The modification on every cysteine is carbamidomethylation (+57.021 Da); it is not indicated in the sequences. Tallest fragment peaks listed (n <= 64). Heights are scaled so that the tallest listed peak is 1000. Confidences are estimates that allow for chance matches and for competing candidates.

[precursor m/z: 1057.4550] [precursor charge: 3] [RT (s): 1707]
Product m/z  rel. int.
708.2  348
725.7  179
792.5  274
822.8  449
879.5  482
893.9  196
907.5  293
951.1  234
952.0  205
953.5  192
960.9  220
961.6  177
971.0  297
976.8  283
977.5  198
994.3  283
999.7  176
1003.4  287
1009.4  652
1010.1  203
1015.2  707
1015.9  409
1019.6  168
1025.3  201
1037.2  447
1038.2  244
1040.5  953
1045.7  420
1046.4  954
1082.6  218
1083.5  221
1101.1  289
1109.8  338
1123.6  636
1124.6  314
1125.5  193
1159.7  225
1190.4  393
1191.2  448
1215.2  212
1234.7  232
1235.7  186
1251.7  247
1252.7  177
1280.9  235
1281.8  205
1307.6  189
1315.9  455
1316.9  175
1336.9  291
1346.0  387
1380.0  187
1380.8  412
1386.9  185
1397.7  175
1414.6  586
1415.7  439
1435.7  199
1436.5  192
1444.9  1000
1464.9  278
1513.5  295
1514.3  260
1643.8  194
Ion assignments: 792.5 y6; 907.5 y7 +D; 1123.6 y9 +SE; 1251.7 y10 +Q; 1414.6 y11 +Y; 708.2 y11^2; 951.1 y15^2; 1109.8 y18^2 +EST; 1280.9 y21^2 +NEV; 976.8 y24^3 +THE; 1015.2 y25^3 +D; 953.5 b8; 1082.6 b9 +E; 1643.8 b14; 822.8 b14^2; 960.9 b16^2 +IY; 1190.4 b20^2; 1315.9 b22^2 +NH; 1380.0 b23^2 +Q; 1397.7 y11-NH3; 1124.6 y9+i; 1252.7 y10+i; 1415.7 y11+i
Suggested sequence: KDTHENEVESTDEEIYQSEDNHQEHK
Assignment confidence: near certain, 99%
Elemental formula: C129H192N38O56; Error: +2.8 ppm; Explained intensity: 37%; Bond coverage: 14 of 25; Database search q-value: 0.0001; Protein match: Cell division protein FtsA (ftsA, P63764); Residues: 418-443; Observed mass: 3169.343 Da

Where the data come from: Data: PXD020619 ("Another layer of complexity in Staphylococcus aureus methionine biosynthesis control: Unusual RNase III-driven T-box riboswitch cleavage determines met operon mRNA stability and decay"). Organism(s): Staphylococcus aureus subsp. aureus str. Newman. Conditions of this sample: strain: Newman; material: cells; medium: chemically defined medium without methionine; treatment: methionine addition after methionine deprivation; dose: 10 mM methionine; time: 240 min after methionine addition; method: Orbitrap Elite, label-free. For digestion, trypsin was used. Fragmentation technique: CID. MS2 resolution: low (0.5 m/z tolerance).